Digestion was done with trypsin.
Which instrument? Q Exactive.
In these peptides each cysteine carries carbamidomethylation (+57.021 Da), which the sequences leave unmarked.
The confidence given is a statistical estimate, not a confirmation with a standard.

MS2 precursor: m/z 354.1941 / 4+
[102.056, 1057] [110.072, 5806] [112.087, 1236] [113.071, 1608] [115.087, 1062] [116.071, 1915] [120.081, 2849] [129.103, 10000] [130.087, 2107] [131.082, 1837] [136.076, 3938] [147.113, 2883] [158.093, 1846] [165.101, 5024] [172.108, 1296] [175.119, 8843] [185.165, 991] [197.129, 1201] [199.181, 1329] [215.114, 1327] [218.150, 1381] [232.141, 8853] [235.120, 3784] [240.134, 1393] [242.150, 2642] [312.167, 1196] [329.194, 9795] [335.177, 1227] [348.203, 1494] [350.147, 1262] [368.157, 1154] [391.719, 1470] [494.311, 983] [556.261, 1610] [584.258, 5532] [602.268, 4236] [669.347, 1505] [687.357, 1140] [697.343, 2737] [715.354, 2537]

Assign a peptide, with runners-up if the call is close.
ETHPHIIVGTPGR - 99%

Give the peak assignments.
102.056 [a1+] | 110.072 [imm. H] | 112.087 [imm. R-NH3] | 158.093 [y1-NH3+] | 165.101 [y3++] | 175.119 [y1+] | 215.114 [y2-NH3+] | 232.141 [y2+] | 235.120 [internal-HP] | 312.167 [y3-NH3+] | 329.194 [y3+] | 348.203 [internal-PHI] | 350.147 [b3-H2O+] | 368.157 [b3+] | 584.258 [b5-H2O+] | 602.268 [b5+] | 687.357 [a6+] | 697.343 [b6-H2O+] | 715.354 [b6+]

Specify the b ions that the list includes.
b3, b5 and b6.